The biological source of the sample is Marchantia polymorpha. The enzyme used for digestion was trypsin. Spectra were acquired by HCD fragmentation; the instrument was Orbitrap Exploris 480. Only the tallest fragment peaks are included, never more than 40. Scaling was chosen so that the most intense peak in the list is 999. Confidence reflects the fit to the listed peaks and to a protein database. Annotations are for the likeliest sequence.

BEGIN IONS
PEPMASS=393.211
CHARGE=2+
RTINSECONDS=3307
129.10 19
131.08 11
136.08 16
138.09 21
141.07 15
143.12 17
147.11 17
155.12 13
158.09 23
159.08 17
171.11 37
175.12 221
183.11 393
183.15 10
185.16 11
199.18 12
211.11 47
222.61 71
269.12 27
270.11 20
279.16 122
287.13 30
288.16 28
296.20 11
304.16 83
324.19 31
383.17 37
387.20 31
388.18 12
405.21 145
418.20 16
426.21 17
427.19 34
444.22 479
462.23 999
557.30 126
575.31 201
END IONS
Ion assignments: int GT-CO (131.08) | int GT-H2O (141.07) | int LG-CO (143.12) | y(1)-NH3 (158.09) | int GT (159.08) | int LG (171.11) | y(1) (175.12) | a(2) (183.11) | b(2) (211.11) | y(4)-H2O(2+) (222.61) | y(5)-H2O(2+) (279.16) | y(2)-NH3 (287.13) | y(5)(2+) (288.16) | a(3) (296.20) | y(2) (304.16) | b(3) (324.19) | y(3)-H2O (387.20) | y(3)-NH3 (388.18) | y(3) (405.21) | y(4)-H2O (444.22) | y(4) (462.23) | y(5)-H2O (557.30) | y(5) (575.31)
Putative peptide: [-17.0265]-QVLGTER - confident
Mods: cyclisation to pyroglutamate on the N-terminus | Formula: C33H56N10O12 | Monoisotopic mass: 784.4079 Da | Cleavages seen: 5 of 6 | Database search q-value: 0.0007 | Protein match: non-specific serine/threonine protein kinase (AXG93_2587s1380, A0A176WSA1) | Protein positions: 104-110 | Taxon: Marchantia polymorpha